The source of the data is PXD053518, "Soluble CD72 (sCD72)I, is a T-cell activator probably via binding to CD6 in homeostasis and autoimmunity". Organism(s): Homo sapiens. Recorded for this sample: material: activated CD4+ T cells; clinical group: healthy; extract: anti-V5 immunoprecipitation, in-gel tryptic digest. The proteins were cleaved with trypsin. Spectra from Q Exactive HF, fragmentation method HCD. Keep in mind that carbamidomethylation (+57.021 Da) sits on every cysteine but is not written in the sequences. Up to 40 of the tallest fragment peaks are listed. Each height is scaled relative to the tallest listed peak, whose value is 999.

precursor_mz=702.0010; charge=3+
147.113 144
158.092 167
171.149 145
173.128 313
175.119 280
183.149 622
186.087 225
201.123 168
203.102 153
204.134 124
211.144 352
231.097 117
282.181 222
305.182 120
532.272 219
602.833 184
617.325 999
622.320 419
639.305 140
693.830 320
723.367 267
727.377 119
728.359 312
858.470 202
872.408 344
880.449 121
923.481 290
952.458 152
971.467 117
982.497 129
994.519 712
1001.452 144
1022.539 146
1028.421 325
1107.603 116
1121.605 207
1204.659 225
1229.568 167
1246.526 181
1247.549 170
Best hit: VTTM(+15.99)DAELEFAIQPNTTGK and a sodium ion in place of a proton (+21.982 Da), position not fixed by the fragments
Match probability: 40%
Neutral mass: 2102.981 Da
Fragment matches: 147.113: y1 | 173.128: a2 | 201.123: b2 | 204.134: y2 | 305.182: y3 | 617.325: y6 | 727.377: y7-H2O | 728.359: y7-NH3 | 858.470: y8 | 1028.421: b9 | 1246.526: b11